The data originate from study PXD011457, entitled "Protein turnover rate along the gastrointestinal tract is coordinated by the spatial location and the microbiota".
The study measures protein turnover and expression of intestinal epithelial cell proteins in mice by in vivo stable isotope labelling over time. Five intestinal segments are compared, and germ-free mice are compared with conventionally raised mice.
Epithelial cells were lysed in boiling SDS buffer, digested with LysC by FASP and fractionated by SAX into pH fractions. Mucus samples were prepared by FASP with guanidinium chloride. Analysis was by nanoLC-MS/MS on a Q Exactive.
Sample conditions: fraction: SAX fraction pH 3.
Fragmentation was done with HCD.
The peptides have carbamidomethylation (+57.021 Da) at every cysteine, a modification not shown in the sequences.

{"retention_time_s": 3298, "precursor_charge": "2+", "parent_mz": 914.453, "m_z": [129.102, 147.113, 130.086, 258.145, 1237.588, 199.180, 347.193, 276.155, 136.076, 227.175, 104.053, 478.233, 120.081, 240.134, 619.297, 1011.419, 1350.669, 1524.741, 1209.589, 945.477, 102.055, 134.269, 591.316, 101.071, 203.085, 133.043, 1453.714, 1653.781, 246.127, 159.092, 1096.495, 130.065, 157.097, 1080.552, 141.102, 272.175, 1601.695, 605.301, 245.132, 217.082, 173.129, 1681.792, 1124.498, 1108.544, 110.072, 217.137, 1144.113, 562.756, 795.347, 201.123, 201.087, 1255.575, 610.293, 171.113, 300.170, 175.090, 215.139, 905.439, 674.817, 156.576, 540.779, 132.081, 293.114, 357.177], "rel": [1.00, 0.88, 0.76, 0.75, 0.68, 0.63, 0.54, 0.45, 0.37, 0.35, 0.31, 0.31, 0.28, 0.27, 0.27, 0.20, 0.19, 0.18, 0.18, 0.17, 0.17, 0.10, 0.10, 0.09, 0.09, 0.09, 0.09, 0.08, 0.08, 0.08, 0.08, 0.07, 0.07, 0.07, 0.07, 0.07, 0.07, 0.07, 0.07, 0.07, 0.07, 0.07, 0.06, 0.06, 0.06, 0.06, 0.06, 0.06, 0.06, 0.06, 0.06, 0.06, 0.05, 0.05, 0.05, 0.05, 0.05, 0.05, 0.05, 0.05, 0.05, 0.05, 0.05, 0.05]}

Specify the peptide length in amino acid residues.
It has 15 residues.

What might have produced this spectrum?
ILSEMRSQYEIMAEK
Certainty: 99%
Also possible: none in contention

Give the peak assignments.
101.071 imm. Q, 102.055 imm. E, 104.053 imm. M, 129.102 y1-H2O, 130.086 y1-NH3, 136.076 imm. Y, 147.113 y1, 173.129 internal LS-CO, 175.090 internal MA-CO, 199.180 a2, 201.087 internal AE, 201.123 internal LS, 203.085 internal MA, 217.082 internal SE, 217.137 internal IM-CO, 227.175 b2, 245.132 internal IM, 258.145 y2-H2O, 276.155 y2, 293.114 internal YE, 347.193 y3, 478.233 y4, 591.316 y5, 610.293 b10-H2O++, 619.297 b10++, 905.439 parent-H2O++, 945.477 b8, 1080.552 a9, 1108.544 b9, 1209.589 a10, 1237.588 b10, 1350.669 b11, 1681.792 b14

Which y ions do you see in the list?
y1, y2, y3, y4 and y5.